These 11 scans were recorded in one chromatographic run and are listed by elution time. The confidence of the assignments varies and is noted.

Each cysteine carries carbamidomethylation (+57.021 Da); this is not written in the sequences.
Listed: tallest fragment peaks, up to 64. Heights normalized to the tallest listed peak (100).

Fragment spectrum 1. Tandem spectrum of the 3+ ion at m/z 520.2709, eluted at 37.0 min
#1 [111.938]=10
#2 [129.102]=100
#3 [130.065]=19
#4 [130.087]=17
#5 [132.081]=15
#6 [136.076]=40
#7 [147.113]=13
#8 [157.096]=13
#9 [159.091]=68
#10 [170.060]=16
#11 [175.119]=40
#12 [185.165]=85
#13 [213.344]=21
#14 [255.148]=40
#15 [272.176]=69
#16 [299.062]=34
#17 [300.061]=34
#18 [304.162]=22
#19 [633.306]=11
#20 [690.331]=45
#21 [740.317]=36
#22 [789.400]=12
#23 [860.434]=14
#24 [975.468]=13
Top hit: LVGVSQDAVGHSAYR - 90%
Fragment assignments: 175.119: y(1), 633.306: y(5), 690.331: y(6), 789.400: y(7), 860.434: y(8), 975.468: y(9), 185.165: a(2), 136.076: Imm-Y

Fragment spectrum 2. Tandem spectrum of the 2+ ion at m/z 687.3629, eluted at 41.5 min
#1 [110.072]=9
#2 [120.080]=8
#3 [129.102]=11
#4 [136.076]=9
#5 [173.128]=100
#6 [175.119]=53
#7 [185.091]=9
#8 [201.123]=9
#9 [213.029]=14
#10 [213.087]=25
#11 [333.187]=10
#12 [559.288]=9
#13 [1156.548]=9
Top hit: TVPDFVRPESAR - 90%
Fragment assignments: 175.119: y(1), 333.187: y(3), 559.288: y(5), 201.123: b(2), 173.128: a(2), 185.091: int(PD-CO), 213.087: int(PD), 120.080: Imm-F

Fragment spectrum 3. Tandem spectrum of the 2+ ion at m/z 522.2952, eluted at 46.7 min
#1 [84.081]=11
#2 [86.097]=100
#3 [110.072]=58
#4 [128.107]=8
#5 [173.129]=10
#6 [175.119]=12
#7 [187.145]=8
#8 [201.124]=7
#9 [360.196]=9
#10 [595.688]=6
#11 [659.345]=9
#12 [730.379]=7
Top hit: VTLAAIDNAR - 99%
Fragment assignments: 175.119: y(1), 360.196: y(3), 659.345: y(6), 730.379: y(7), 201.124: b(2), 173.129: a(2), 86.097: Imm-L/I

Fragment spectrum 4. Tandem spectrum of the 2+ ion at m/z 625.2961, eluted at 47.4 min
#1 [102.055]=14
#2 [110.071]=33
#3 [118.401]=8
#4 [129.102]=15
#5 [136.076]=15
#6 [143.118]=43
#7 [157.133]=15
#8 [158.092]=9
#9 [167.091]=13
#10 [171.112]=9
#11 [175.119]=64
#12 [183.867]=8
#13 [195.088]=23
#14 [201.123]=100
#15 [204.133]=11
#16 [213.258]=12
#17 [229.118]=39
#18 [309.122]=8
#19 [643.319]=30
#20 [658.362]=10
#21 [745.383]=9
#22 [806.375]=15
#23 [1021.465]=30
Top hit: VEGGTYGTFYR - 90%
Fragment assignments: 175.119: y(1), 643.319: y(5), 806.375: y(6), 1021.465: y(9), 229.118: b(2), 158.092: y(1)-NH3, 201.123: a(2), 102.055: Imm-E, 136.076: Imm-Y

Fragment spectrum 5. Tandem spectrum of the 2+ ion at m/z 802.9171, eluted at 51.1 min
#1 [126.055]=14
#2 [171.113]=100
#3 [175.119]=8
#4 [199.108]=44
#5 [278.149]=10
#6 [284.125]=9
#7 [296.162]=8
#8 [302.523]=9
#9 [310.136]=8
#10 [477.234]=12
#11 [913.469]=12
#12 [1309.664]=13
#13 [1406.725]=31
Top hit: TPPPDAIVSHLSGGEK - 90%
Fragment assignments: 477.234: y(5), 913.469: y(9), 1309.664: y(13), 1406.725: y(14), 199.108: b(2), 296.162: b(3), 278.149: b(3)-H2O, 171.113: a(2), 284.125: int(PDA)

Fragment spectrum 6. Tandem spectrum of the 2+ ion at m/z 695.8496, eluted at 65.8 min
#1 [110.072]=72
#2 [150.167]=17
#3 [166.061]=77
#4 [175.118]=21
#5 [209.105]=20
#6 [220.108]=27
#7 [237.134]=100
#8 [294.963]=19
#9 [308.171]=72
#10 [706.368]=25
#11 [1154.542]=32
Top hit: VHAVYDTPFWR - 90%
Fragment assignments: 175.118: y(1), 706.368: y(5), 237.134: b(2), 308.171: b(3), 209.105: int(HA), 110.072: Imm-H

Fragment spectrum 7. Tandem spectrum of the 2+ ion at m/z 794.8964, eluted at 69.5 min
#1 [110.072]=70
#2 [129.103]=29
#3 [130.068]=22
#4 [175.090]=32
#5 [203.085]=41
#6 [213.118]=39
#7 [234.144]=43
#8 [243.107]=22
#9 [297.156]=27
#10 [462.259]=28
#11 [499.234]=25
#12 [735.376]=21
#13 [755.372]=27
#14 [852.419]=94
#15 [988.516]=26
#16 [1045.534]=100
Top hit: MAGNGIGPGVCILDSK - 90%
Fragment assignments: 234.144: y(2), 462.259: y(4), 735.376: y(6), 988.516: y(9), 1045.534: y(10), 203.085: b(2), 129.103: y(1)-H2O, 175.090: a(2), 243.107: int(AGN)

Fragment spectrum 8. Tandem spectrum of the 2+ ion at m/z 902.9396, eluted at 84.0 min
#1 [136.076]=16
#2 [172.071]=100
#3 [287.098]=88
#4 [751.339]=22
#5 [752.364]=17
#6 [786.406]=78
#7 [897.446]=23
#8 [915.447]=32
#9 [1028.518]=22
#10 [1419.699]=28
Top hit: NGDVYDLIEPEQSIGR - 90%
Fragment assignments: 786.406: y(7), 915.447: y(8), 1028.518: y(9), 1419.699: y(12), 172.071: b(2), 287.098: b(3), 897.446: y(8)-H2O, 136.076: Imm-Y

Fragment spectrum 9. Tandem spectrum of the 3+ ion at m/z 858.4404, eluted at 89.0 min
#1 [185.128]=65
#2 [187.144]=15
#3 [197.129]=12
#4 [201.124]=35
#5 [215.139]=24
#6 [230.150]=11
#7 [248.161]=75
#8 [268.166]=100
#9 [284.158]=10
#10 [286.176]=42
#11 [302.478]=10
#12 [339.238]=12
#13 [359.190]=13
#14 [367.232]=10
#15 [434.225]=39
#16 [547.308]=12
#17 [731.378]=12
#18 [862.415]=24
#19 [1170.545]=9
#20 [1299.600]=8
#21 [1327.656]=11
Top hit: ALTVTLEEPRPFEIDGEEIGETK - 90%
Fragment assignments: 248.161: y(2), 434.225: y(4), 547.308: y(5), 862.415: y(8), 185.128: b(2), 286.176: b(3), 230.150: y(2)-H2O, 359.190: y(3)-H2O, 268.166: b(3)-H2O, 367.232: b(4)-H2O, 187.144: int(LT-CO), 197.129: int(LT-H2O), 201.124: int(TV), 215.139: int(LT)

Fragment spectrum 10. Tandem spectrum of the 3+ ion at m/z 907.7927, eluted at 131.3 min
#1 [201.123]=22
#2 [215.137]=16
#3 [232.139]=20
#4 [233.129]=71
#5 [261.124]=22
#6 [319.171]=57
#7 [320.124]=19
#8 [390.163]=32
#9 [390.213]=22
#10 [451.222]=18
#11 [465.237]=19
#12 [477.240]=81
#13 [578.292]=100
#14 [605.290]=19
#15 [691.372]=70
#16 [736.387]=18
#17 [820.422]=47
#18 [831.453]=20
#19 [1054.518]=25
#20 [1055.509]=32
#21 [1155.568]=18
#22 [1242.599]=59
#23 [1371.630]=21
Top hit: ISSYITALIAGPYESTFSELTSASGR - 99%
Fragment assignments: 232.139: y(2), 319.171: y(3), 390.213: y(4), 477.240: y(5), 578.292: y(6), 691.372: y(7), 820.422: y(8), 1054.518: y(10), 1155.568: y(11), 1242.599: y(12), 1371.630: y(13), 201.123: b(2), 451.222: b(4), 736.387: b(7), 831.453: b(8)-H2O, 215.137: int(IT), 233.129: int(PY-CO), 261.124: int(PY), 390.163: int(PYE), 465.237: int(SYIT)

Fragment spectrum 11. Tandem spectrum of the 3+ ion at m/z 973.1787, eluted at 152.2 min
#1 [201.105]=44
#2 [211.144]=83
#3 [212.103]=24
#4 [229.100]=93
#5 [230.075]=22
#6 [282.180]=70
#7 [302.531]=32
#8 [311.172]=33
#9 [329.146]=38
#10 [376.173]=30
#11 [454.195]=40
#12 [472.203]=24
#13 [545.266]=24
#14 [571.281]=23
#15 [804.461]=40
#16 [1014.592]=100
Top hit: EINDVIWDYVPMFPIAPLPNVYAIK - 60%; or something else - 40%
Fragment assignments: 804.461: y(7), 1014.592: y(9), 472.203: b(4), 571.281: b(5), 454.195: b(4)-H2O, 282.180: int(PIA), 311.172: int(PNV), 329.146: int(NDV)

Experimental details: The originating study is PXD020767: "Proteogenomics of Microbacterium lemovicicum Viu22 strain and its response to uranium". The sample material stems from Microbacterium sp. LEw-1055. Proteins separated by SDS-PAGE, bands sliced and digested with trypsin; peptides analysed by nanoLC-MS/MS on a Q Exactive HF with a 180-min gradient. Sample details: strain: Viu22. Digestion of the proteins employed trypsin. Measured on Q Exactive HF.